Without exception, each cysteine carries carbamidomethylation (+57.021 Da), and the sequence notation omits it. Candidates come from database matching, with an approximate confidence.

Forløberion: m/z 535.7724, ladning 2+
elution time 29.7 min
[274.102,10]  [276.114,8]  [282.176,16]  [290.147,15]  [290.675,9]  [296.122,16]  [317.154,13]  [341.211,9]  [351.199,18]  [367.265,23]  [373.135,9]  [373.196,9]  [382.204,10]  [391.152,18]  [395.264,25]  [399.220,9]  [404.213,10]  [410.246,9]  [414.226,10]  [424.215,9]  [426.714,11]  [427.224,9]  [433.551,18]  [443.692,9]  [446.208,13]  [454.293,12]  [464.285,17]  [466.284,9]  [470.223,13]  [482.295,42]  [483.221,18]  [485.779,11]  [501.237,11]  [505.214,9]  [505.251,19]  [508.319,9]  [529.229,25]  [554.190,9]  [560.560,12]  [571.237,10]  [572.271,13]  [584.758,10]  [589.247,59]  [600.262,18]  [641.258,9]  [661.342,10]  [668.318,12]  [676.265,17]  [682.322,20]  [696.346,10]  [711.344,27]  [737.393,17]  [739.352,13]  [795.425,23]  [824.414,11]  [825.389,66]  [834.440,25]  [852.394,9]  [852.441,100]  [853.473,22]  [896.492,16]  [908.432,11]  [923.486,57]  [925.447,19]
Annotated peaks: 276.114: y3+ | 391.152: y4+ | 589.247: y6+ | 676.265: y7+ | 282.176: b3+ | 395.264: b4+ | 482.295: b5+ | 795.425: b8+ | 852.441: b9+ | 923.486: b10+ | 373.135: y4-H2O+ | 571.237: y6-H2O+ | 464.285: b5-H2O+ | 834.440: b9-H2O+ | 274.102: internal-TDG | 399.220: internal-LSPT
Candidate peptides:
1. APLLSPTDGAE | secure
Modified residues: none; Molecular formula: C46H75N11O18; Monoisotopic mass: 1069.5292 Da; Precursor error: +1.0 ppm; Share of listed intensity explained: 39%; Backbone bonds with an ion: 7 of 10; Taxon: Caulobacter vibrioides; Neutral mass: 1069.530 Da; Stretches of unproven order: A1-L3, P6-T7

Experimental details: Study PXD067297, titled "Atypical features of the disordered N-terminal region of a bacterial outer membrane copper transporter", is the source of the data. Sampled organism(s): Caulobacter vibrioides NA1000. Recorded for this sample: strain: NA1000; medium: PYE. Proteins were digested with trypsin. The data come from timsTOF Pro.